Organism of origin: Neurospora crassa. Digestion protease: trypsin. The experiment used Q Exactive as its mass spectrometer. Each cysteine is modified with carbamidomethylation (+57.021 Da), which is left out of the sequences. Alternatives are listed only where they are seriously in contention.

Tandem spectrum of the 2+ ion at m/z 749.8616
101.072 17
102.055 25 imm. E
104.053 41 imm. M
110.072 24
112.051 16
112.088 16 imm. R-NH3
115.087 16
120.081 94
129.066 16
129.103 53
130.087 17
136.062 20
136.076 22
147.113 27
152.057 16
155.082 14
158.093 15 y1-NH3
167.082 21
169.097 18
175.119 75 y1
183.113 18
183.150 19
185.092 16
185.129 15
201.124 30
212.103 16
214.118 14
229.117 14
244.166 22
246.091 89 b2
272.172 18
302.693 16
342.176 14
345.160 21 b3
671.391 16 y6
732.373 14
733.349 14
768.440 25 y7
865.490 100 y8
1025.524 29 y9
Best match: MNVECPPPLTNAR [99%]
Modified residues: only the fixed ones
Monoisotopic mass: 1497.7068 Da
Precursor mass error: +1.2 ppm
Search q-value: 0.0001
Protein's organism: Neurospora crassa